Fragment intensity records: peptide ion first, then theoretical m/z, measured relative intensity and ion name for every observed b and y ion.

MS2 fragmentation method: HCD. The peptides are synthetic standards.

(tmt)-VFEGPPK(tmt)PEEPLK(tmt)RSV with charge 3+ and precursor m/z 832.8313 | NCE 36
329.239, 100 "b1+"
361.219, 12 "y3+"
464.811, 56 "y6++"
476.307, 38 "b2+"
529.332, 26 "y7++"
605.350, 71 "b3+"
607.371, 74 "b7++"
642.380, 12 "y9++"
662.371, 53 "b4+"
718.477, 3 "y4+"
720.419, 18 "b9++"
759.424, 9 "b5+"
784.940, 21 "b10++"
821.009, 6 "y10++"
869.535, 21 "y11++"
890.008, 3 "b12++"
918.061, 41 "y12++"
928.614, 47 "y6+"
946.572, 65 "y13++"
1011.093, 9 "y14++"
1057.657, 21 "y7+"
1084.628, 50 "y15++"
1186.699, 6 "y8+"
1213.734, 6 "b7+"
1283.752, 65 "y9+"
1439.830, 3 "b9+"
1641.010, 3 "y10+"
1738.063, 6 "y11+"

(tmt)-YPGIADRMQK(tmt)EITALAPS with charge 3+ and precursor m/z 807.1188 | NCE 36
203.103, 100 "y2+"
274.140, 12 "y3+"
393.234, 35 "b1+"
501.782, 3 "b7++"
547.308, 2 "b3+"
660.392, 4 "b4+"
731.429, 3 "b5+"
787.450, 2 "y12++"
801.435, 3 "y8+"
846.456, 6 "b6+"
874.482, 7 "b11++"
931.024, 5 "b12++"
981.548, 14 "b13++"
1014.061, 3 "y17++"
1017.066, 21 "b14++"
1073.608, 14 "b15++"
1109.127, 7 "b16++"

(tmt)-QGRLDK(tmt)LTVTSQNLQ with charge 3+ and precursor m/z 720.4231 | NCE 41
147.076, 100 "y1+"
260.160, 12 "y2+"
286.179, 24 "b3++"
358.229, 29 "b1+"
400.235, 71 "b5++"
415.250, 12 "b2+"
571.351, 14 "b3+"
578.864, 29 "b6++"
635.406, 34 "b7++"
684.435, 14 "b4+"
685.930, 78 "b8++"
735.464, 51 "b9++"
785.988, 58 "b10++"
799.462, 93 "b5+"
829.504, 61 "b11++"
893.533, 68 "b12++"
950.554, 85 "b13++"